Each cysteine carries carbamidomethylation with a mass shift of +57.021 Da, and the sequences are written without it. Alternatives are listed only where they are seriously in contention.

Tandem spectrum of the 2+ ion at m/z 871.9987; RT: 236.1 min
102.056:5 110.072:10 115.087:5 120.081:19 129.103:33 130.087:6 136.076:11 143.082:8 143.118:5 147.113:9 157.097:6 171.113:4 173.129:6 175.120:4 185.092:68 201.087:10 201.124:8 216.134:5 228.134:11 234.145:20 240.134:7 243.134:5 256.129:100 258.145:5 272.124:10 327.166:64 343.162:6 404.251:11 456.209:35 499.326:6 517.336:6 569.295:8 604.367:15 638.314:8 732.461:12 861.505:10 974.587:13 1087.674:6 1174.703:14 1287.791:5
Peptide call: [Acetyl]-AAAAELSLLEKSLGLSK
Estimated confidence: 99%
Alternatives: none found
Mods: acetylation on the N-terminus; Chemical formula: C77H135N19O26; Calculated monoisotopic mass: 1741.9826 Da; Matched intensity: 93%; Bonds covered: 14 of 16; Organism: Homo sapiens; Observed mass: 1741.983 Da; Order not fixed by the main ion series: A1-A2, G14-L15
Peak identities: b_3 at 256.13, b_2 at 185.09, b_4 at 327.17, b_5 at 456.21, y_1-H2O at 129.10, y_2 at 234.15, y_6 at 604.37, y_11 at 1174.70, y_9 at 974.59, y_7 at 732.46, y_4 at 404.25, a_3 at 228.13, AE internal at 201.09, AAE internal at 272.12, y_8 at 861.51, y_1 at 147.11, b_7-H2O at 638.31, LS internal at 201.12, AA internal at 143.08, b_6 at 569.30, EK-H2O internal at 240.13, y_5-H2O at 499.33, y_5 at 517.34, a_2 at 157.10, AAAE internal at 343.16, y_1-NH3 at 130.09, LS-CO internal at 173.13, y_10 at 1087.67, imm. E at 102.06, EK internal at 258.15, EL internal at 243.13, y_12 at 1287.79, AA-CO internal at 115.09, LG-CO internal at 143.12, y_2-H2O at 216.13, LG internal at 171.11

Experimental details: Species: Homo sapiens. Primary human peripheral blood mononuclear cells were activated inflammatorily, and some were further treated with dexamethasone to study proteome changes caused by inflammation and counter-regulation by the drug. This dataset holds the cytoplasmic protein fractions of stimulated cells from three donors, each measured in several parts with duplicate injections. Experimental condition: material: peripheral blood mononuclear cells; treatment: inflammatory stimulation; extract: cytoplasmic protein fraction; method: Q Exactive, shotgun LC-MS/MS. The proteins were cleaved with trypsin. Fragmentation was carried out by HCD.